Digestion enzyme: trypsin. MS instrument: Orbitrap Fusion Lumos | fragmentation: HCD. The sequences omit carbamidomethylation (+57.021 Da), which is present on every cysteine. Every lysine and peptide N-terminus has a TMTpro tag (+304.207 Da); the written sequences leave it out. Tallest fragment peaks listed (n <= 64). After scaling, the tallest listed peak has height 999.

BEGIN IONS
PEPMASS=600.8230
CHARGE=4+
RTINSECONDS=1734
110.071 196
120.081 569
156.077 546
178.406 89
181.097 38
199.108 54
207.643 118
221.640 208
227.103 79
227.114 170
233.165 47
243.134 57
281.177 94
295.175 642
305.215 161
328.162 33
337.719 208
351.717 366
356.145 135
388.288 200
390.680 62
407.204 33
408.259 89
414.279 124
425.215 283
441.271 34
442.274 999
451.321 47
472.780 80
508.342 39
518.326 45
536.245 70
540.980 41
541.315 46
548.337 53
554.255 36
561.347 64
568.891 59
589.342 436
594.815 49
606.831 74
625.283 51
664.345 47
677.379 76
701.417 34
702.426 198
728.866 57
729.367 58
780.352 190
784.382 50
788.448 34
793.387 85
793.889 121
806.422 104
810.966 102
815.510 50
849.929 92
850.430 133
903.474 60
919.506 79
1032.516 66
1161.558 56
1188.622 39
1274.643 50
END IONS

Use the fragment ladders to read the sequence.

Precursor neutral mass is 2399.263 Da (m/z 600.8230, charge state 4+).

With water plus a proton (19.018) as the starting point, the y ladder from the C-terminus reads:
y1 156.077: +137.059 = H
y2 227.114: +71.037 = A
y3 328.162: +101.048 = T
y4 425.215: +97.053 = P
y5 554.255: +129.040 = E
y7 780.352: +226.097 = tentatively E + P, order unknown
Last y -> MH+ (whole peptide): 1619.92 = residues not identified by this step

b series, N-terminal end first, starting from the mass of a proton (1.007):
b1 442.274: +441.267 = H with the terminal +304.21
b2 589.342: +147.068 = F
b3 702.426: +113.084 = L/I
b4 815.510: +113.084 = L/I
b 1188.622: +373.112 = residues not identified by this step

Joining the ladders at b 1188.622 and y 780.352: 432.30 = K(+304.21)

Reading, N- to C-terminus: HFLL[373.112 Da]K[226.097 Da]EPTAH (unresolved stretches are given as masses). Read L as L or I.

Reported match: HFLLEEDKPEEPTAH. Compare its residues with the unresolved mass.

The gap of 373.112 is EED, calculated 373.112.
The gap of 226.097 is PE, calculated 226.095.
Its calculated mass is 2399.262 Da, and the precursor gives 2399.263.

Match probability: 0.99
What each peak is: 156.077 = y1 +H, 227.114 = y2 +A, 328.162 = y3 +T, 425.215 = y4 +P, 554.255 = y5 +E, 780.352 = y7 +PE, 390.680 = y7^2, 606.831 = y8^2 +K, 664.345 = y9^2 +D, 728.866 = y10^2 +E, 793.387 = y11^2 +E, 849.929 = y12^2 +L, 442.274 = b1 +H, 221.640 = b1^2, 589.342 = b2 +F, 295.175 = b2^2, 702.426 = b3 +L, 351.717 = b3^2, 815.510 = b4 +L, 408.259 = b4^2, 472.780 = b5^2 +E, 1188.622 = b7 +ED, 594.815 = b7^2, 810.966 = b8^2 +K, 540.980 = b8^3, 407.204 = y4-H2O, 536.245 = y5-H2O, 784.382 = y11-H2O^2, 414.279 = a1, 561.347 = a2, 181.097 = int(PT-H2O), 199.108 = int(PT), 227.103 = int(PE), 243.134 = int(LE), 356.145 = int(PEE), 548.337 = int(DK), 625.283 = int(PEEPTA), 677.379 = int(EDK), 788.448 = int(KPEE), 806.422 = int(EEDK), 110.071 = H immonium, 120.081 = F immonium, 305.215 = intact tag, 541.315 = b8^3 M+1, 729.367 = y10^2 M+1, 793.889 = y11^2 M+1, 850.430 = y12^2 M+1